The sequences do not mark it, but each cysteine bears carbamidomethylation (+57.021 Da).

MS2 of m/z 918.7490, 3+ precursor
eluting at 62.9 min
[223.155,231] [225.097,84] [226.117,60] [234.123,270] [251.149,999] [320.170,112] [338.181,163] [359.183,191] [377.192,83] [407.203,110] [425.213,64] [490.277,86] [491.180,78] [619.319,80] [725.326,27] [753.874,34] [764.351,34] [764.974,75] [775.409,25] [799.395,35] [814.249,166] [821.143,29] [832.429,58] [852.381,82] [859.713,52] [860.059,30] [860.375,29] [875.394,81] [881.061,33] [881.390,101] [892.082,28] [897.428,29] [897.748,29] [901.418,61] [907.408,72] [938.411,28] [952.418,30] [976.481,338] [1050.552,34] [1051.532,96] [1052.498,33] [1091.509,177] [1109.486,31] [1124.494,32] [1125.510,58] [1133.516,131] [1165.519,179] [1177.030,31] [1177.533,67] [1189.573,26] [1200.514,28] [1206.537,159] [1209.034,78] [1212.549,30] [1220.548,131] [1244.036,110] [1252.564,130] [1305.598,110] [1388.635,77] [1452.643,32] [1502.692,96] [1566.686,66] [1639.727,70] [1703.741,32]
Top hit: LHSSPQMAAQHNM[+15.9949]VDDGSGGVEIW[+15.9949]R (more likely than not)
Neutral mass: 2753.225 Da
Identified fragments:
[223.155,231](a_2) [225.097,84](internal-HS) [226.117,60](internal-PQ) [234.123,270](unknown) [251.149,999](b_2) [320.170,112](b_3-H2O) [338.181,163](b_3) [359.183,191](y_2-H2O) [377.192,83](y_2) [407.203,110](b_4-H2O) [425.213,64](b_4) [490.277,86](y_3) [491.180,78](unknown) [619.319,80](y_4) [725.326,27](b_13++) [753.874,34](unknown) [764.351,34](unknown) [764.974,75](unknown) [775.409,25](y_6) [799.395,35](unknown) [814.249,166](unknown) [821.143,29](unknown) [832.429,58](y_7) [852.381,82](y_15++) [859.713,52](unknown) [860.059,30](unknown) [860.375,29](unknown) [875.394,81](unknown) [881.061,33](y_24+++) [881.390,101](y_24+++ iso1) [892.082,28](unknown) [897.428,29](unknown) [897.748,29](unknown) [901.418,61](unknown) [907.408,72](y_16-H2O++) [938.411,28](unknown) [952.418,30](unknown) [976.481,338](y_9) [1050.552,34](unknown) [1051.532,96](unknown) [1052.498,33](unknown) [1091.509,177](y_10) [1109.486,31](unknown) [1124.494,32](unknown) [1125.510,58](unknown) [1133.516,131](y_21-CH4SO++) [1165.519,179](y_21++) [1177.030,31](y_22-CH4SO++) [1177.533,67](y_22-CH4SO++ iso1) [1189.573,26](unknown) [1200.514,28](y_22-NH3++) [1206.537,159](y_11) [1209.034,78](y_22++) [1212.549,30](unknown) [1220.548,131](unknown) [1244.036,110](y_23-NH3++) [1252.564,130](unknown) [1305.598,110](y_12) [1388.635,77](y_13-CH4SO) [1452.643,32](y_13) [1502.692,96](y_14-CH4SO) [1566.686,66](y_14) [1639.727,70](unknown) [1703.741,32](y_15)

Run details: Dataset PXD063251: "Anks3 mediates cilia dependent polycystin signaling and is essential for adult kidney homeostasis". Taxon: Mus musculus. The study asks how Anks3 mediates cilia-dependent polycystin signaling in the kidney. Anks3 was immunoprecipitated from primary kidney cell cultures of an inducible Pkd1 conditional mouse line, with (Pkd1 knockout) or without (wild type) in vitro doxycycline induction, three mice each. The Anks3 interactors and phosphorylation changes were compared by label-free proteomics. Proteolytic enzyme: trypsin. Instrument = Q Exactive Plus.